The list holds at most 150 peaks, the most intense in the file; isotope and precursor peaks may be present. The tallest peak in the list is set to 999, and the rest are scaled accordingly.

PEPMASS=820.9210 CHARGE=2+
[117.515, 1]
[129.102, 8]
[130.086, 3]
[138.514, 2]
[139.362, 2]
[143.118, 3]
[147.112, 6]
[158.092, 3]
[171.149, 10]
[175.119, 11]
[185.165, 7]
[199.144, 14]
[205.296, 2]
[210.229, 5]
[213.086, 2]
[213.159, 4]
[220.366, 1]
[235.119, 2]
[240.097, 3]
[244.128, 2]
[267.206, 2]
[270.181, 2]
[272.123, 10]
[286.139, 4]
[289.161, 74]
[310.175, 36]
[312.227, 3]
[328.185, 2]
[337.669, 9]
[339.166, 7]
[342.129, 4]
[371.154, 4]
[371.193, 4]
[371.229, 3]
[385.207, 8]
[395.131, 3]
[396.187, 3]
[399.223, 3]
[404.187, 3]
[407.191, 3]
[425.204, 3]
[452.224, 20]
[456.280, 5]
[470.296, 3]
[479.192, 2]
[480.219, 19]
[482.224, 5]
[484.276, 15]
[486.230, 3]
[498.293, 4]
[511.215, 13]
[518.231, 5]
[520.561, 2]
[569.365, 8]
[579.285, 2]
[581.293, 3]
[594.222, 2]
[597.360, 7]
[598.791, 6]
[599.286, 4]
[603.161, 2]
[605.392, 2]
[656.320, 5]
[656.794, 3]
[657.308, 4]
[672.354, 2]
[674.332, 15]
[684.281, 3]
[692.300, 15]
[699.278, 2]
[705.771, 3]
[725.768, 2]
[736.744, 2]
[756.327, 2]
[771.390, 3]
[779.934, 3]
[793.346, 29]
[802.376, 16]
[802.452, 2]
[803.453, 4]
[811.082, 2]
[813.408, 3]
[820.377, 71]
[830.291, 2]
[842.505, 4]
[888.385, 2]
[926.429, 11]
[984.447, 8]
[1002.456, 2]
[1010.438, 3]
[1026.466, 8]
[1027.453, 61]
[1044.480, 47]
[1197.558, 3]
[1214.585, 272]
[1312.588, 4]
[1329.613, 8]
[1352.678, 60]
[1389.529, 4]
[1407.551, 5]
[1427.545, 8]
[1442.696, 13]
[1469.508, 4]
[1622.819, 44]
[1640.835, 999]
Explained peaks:
- y1-NH3, 158.092
- a2, 171.149
- y1, 175.119
- b2, 199.144
- int. LDG, 286.139
- y3, 289.161
- b3, 312.227
- int. VLD, 328.185
- int. PASD, 371.154
- int. VLDG, 385.207
- int. LDGI, 399.223
- y4, 404.187
- a5, 456.280
- b5, 484.276
- y5, 518.231
- a6, 569.365
- y11++, 579.285
- b6, 597.360
- y12-H2O++, 598.791
- y6-H2O, 656.320
- y13-NH3++, 656.794
- y6-NH3, 657.308
- y6, 674.332
- y15++, 771.390
- y10-H2O, 1026.466
- y10-NH3, 1027.453
- y10, 1044.480
- y12-NH3, 1197.558
- y12, 1214.585
- y13-NH3, 1312.588
- y13, 1329.613
- b13, 1352.678
- y14, 1442.696
- p, 1640.835
Top candidate: VVLDGIPASDRNDGGR, probability 0.90
Formula: C67H113N23O25 | Monoisotopic mass: 1639.8278 Da | Matched intensity: 78% | Protein match: Putative PQQ dependent glucose 1-dehydrogenase (NVIE_023630, A0A060HMB7) | Residues: 157-172 | Protein's organism: Nitrososphaera viennensis | Order not shown by the fragments: P7-D10

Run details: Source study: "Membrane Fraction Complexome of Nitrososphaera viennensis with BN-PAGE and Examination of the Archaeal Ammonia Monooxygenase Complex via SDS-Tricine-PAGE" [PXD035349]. The specimen is from Nitrososphaera viennensis EN76. The sample: strain: EN76; material: membrane fraction; medium: freshwater medium with ammonium chloride and pyruvate; setting: continuous bioreactor culture; extract: n-dodecyl-beta-D-maltoside solubilised membrane proteins, gel bands. The protease used was trypsin. The spectra were recorded on Q Exactive HF. The software merged each recognised isotope cluster into one peak at charge 1.